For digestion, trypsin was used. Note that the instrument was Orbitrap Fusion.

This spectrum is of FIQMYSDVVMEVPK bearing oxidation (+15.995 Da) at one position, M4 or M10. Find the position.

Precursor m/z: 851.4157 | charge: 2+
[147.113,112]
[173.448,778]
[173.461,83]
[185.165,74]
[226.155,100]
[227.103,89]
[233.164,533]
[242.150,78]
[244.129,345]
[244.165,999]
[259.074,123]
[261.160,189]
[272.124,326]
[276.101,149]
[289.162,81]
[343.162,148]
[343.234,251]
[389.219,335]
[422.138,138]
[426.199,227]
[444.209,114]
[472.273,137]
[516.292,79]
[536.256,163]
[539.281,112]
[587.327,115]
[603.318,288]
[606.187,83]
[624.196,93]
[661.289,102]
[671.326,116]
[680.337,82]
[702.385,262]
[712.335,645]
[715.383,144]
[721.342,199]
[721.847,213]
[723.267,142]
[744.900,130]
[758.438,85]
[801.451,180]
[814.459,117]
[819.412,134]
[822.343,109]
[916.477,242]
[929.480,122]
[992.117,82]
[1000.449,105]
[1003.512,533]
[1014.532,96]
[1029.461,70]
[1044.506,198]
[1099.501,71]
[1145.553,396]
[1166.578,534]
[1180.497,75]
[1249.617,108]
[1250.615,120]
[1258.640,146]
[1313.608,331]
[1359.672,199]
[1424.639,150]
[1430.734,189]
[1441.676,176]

The modification resides on M4; written in full, FIQM(+15.99)YSDVVMEVPK. There is a fit between y5 at 603.318, y9 at 1003.512 and y10 at 1166.578 and M4, and none between y5 at 603.318, y9 at 1003.512 and y10 at 1166.578 and M10.

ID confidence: 99%
Ions assigned:
147.113 y1
226.155 y2-H2O
233.164 a2
242.150 internal IQ
244.165 y2
261.160 b2
276.101 internal QM(+15.99)
343.234 y3
389.219 b3
472.273 y4
536.256 b4
603.318 y5
702.385 y6
712.335 y12-H2O²⁺
721.342 y12²⁺
721.847 y12²⁺ iso1
801.451 y7
819.412 parent-CH4SO²⁺
916.477 y8
1000.449 b8
1003.512 y9
1099.501 b9
1166.578 y10
1249.617 y11-CH4SO
1250.615 y11-CH4SO iso1
1313.608 y11
1424.639 y12-NH3
1441.676 y12